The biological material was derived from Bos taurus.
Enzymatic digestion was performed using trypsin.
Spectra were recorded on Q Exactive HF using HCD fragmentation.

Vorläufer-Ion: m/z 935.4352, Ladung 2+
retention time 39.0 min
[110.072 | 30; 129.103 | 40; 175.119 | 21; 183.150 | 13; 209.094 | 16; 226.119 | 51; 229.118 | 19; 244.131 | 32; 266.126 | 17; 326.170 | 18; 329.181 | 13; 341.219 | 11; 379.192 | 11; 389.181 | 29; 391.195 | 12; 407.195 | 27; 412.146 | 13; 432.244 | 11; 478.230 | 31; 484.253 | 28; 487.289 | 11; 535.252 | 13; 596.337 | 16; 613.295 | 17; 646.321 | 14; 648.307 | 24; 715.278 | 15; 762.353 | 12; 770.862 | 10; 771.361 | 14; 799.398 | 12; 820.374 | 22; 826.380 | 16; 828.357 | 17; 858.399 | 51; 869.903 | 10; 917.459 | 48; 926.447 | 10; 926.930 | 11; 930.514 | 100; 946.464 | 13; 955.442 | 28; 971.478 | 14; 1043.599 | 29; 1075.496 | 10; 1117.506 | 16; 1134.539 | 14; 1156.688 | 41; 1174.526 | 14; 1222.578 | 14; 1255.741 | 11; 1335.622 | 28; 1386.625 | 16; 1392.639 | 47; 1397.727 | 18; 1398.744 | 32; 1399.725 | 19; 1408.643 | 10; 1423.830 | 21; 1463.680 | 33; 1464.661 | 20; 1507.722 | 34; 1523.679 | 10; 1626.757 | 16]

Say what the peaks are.
immonium H 110.07; b(2)-H2O 226.12; b(2) 244.13; y(3)-H2O 329.18; a(3) 379.19; b(3)-H2O 389.18; b(3) 407.20; b(4) 478.23; y(4) 484.25; b(5) 535.25; y(5) 613.30; b(13)^2+ 762.35; y(7) 799.40; b(14)^2+ 826.38; b(15)^2+ 869.90; prec-H2O^2+ 926.45; prec-NH3^2+ 926.93; y(8) 946.46; y(9) 1075.50; y(11) 1335.62; b(12) 1386.63; y(12) 1392.64; y(13) 1463.68; b(13) 1523.68; y(14) 1626.76

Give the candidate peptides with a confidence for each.
DKYAGPYEFSVEHQSL [confident, 99%]

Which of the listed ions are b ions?
b2, b3, b4, b5, b12, b13, b14 and b15.

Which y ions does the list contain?
y4, y5, y7, y8, y9, y11, y12, y13 and y14.